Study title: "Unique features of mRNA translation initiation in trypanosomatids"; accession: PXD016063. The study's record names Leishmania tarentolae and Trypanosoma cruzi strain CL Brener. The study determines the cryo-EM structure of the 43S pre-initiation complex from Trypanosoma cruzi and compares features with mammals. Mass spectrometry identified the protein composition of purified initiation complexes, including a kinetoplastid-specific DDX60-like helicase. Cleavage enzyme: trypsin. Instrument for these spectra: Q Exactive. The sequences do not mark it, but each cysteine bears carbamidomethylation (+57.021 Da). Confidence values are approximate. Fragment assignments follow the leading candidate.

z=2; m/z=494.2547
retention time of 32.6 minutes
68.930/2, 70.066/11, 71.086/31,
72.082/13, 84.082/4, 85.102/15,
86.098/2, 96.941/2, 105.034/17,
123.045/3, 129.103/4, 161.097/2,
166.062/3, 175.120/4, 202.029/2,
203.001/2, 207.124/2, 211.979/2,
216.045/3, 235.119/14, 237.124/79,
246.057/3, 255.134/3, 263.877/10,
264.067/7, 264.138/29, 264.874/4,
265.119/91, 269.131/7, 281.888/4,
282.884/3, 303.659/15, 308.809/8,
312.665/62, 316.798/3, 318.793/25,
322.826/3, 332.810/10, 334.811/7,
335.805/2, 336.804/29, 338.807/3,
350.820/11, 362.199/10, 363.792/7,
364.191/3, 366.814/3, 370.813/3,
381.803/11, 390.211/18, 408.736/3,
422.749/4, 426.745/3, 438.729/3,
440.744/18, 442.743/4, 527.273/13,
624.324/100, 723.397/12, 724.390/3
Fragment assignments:
- y(1) +R, 175.120
- y(4) +SAG, 390.211
- y(5) +H, 527.273
- y(5)++, 264.138
- y(6) +P, 624.324
- y(6)++, 312.665
- y(7) +V, 723.397
- y(7)++, 362.199
- b(2) +TY, 265.119
- b(3) +V, 364.191
- y(5)-H2O++, 255.134
- y(6)-H2O++, 303.659
- a(2), 237.124
- internal PH-CO, 207.124
- internal PH, 235.119
- imm(P), 70.066
- imm(V), 72.082
Peptide: TYVPHSAGR
Conf.: high
Mods: none | Theoretical neutral mass: 986.4934 Da | Precursor error: +1.5 ppm | Share of listed intensity explained: 62% | Cleavages seen: 5 of 8